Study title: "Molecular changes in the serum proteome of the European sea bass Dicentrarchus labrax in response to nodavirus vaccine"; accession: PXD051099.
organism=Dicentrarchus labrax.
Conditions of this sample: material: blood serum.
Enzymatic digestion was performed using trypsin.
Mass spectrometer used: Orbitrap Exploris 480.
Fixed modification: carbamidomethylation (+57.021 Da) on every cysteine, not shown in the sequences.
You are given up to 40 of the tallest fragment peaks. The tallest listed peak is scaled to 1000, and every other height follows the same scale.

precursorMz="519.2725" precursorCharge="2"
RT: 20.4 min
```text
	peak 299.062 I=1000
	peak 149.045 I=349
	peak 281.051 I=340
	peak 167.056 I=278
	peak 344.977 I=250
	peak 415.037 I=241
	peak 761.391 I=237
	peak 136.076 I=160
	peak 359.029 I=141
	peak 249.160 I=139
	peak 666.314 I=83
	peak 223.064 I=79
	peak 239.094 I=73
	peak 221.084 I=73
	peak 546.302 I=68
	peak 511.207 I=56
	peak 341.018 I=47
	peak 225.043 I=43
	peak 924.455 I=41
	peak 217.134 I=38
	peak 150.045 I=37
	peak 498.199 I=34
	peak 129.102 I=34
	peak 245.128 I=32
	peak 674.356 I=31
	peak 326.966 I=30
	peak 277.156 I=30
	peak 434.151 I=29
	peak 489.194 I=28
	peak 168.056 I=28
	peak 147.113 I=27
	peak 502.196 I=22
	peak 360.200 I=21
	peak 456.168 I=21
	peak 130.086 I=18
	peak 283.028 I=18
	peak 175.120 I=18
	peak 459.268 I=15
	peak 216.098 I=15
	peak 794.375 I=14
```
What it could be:
* LYSQSVQGR	very strong
Modified residues: none; Elemental formula: C44H72N14O15; Calculated mass: 1036.5302 Da; Share of listed intensity explained: 18%; Cleavages seen: 7 of 8; Organism: Dicentrarchus labrax; Neutral mass: 1036.530 Da; Order not fixed by the main ion series: Q7-G8
Marked peaks: 136.076 Y immonium, 175.120 y1, 249.160 a2, 277.156 b2, 360.200 y3, 459.268 y4, 546.302 y5, 674.356 y6, 761.391 y7, 924.455 y8